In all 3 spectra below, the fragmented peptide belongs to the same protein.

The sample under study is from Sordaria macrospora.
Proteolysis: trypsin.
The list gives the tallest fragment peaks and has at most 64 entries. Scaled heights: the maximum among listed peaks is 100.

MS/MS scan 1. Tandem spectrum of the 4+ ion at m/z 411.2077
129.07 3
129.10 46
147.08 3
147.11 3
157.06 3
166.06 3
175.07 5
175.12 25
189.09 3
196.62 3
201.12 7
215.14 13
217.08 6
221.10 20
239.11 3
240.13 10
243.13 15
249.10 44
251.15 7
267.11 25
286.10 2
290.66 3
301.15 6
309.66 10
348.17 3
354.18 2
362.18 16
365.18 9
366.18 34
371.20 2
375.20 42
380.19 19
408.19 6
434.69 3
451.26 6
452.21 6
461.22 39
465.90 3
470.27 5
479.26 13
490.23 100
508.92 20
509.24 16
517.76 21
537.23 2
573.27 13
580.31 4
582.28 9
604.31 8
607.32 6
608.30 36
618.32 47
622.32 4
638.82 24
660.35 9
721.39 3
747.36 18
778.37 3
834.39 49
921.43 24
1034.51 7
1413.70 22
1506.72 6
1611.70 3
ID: VEHLELSSEKDAER (almost certain, 99%)
Identified fragments: int(SS-28) (147.08), int(SS-18) (157.06), int(SS) (175.07), y1 (175.12), int(SE-28) (189.09), a2 (201.12), int(LE-28) (215.14), int(SE) (217.08), int(EH-28) (239.11), b4(2+) (240.13), int(LE) (243.13), int(EH-18) (249.10), int(HL) (251.15), int(EH) (267.11), y5-17(2+) (301.15), y5(2+) (309.66), b3-18 (348.17), y12(4+) (354.18), int(EHL-18) (362.18), y6-18(2+) (365.18), b3 (366.18), y3 (375.20), int(EHL) (380.19), a4 (451.26), y8-18(2+) (452.21), y8(2+) (461.22), b4 (479.26), y4 (490.23), y9(2+) (517.76), y10-18(2+) (573.27), a5 (580.31), y10(2+) (582.28), b5 (608.30), y5 (618.32), y11(2+) (638.82), b6 (721.39), y6 (747.36), y7 (834.39), y8 (921.43), y9 (1034.51), y12 (1413.70)

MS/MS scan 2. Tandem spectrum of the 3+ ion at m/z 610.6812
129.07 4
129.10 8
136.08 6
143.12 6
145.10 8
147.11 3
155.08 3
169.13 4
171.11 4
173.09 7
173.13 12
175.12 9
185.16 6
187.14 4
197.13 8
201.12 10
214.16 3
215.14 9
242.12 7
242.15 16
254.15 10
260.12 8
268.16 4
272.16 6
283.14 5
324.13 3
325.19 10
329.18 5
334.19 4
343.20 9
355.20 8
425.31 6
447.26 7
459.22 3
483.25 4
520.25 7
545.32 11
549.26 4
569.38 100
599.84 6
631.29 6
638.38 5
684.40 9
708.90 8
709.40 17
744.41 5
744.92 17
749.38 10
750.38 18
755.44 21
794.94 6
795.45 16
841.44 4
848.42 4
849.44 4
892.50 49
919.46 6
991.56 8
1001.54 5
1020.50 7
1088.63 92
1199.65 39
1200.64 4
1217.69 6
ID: AGITASIQPVHADPAILR (almost certain, 99%)
Identified fragments: b2 (129.07), int(GI-28) (143.12), int(TA-28) (145.10), int(TA-18) (155.08), int(PV-28) (169.13), int(GI) (171.11), int(TA) (173.09), int(SI-28) (173.13), y1 (175.12), int(IT-28) (187.14), int(PV) (197.13), int(SI) (201.12), a3 (214.16), int(IT) (215.14), int(TAS-18) (242.12), b3 (242.15), int(GIT-18) (254.15), int(TAS) (260.12), int(GIT) (272.16), int(HAD) (324.13), b4-18 (325.19), int(SIQ) (329.18), y6-17(2+) (334.19), b4 (343.20), b6-18 (483.25), int(PVHAD) (520.25), y5 (569.38), y11-18(2+) (599.84), y6 (684.40), y13(2+) (708.90), y14(2+) (744.41), y7 (755.44), y15(2+) (794.94), y8 (892.50), y9 (991.56), y10 (1088.63), y11-17 (1199.65)

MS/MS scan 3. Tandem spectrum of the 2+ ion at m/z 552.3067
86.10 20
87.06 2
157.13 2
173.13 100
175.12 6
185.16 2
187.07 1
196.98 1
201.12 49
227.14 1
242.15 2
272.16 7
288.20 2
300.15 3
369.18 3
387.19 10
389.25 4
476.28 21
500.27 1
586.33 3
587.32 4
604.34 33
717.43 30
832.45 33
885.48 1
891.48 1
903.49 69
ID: SLADIQSTIR (almost certain, 99%)
Identified fragments: immonium L/I (86.10), a2 (173.13), y1 (175.12), int(AD) (187.07), b2 (201.12), int(IQ) (242.15), b3 (272.16), y2 (288.20), int(LAD) (300.15), b4-18 (369.18), b4 (387.19), y3 (389.25), y4 (476.28), b5 (500.27), y5-18 (586.33), y5-17 (587.32), y5 (604.34), y6 (717.43), y7 (832.45), y8-18 (885.48), y8 (903.49)

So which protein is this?
Amidohydrolase 3 domain-containing protein (SMACR_01410, A0A8S8ZXU6).

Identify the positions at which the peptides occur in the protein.
SLADIQSTIR (102-111), VEHLELSSEKDAER (389-402), AGITASIQPVHADPAILR (406-423).

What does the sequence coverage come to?
Coverage 8% (42/557 residues).